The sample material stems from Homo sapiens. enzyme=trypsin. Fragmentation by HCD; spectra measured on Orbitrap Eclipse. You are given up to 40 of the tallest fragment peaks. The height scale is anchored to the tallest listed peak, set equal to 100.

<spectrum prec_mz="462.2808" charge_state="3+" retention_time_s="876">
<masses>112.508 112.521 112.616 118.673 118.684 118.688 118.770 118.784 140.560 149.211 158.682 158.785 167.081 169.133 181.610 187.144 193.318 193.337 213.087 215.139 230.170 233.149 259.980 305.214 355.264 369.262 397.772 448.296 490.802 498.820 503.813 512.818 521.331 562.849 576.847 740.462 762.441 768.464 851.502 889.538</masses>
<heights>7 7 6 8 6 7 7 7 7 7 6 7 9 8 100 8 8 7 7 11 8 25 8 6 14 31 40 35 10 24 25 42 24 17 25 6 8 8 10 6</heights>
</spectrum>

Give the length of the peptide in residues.
7 residues long.

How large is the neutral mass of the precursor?
1383.821 Da, obtained as 3 × (m/z − 1.00728).

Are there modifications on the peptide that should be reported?
Yes. What should be reported: a TMTpro tag on the N-terminus and a TMTpro tag on K1.

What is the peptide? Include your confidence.
(tmtpro)-K(tmtpro)GETQTL (fairly high)

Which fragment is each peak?
215.139 (y2-H2O) | 233.149 (y2) | 305.214 (whole tag) | 369.262 (b1^2+) | 397.772 (b2^2+) | 503.813 (b4-H2O^2+) | 512.818 (b4^2+) | 576.847 (b5^2+)

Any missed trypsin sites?
1: after K1.

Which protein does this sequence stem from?
Gamma-glutamylcyclotransferase (GGCT, O75223), residues 182 to 188.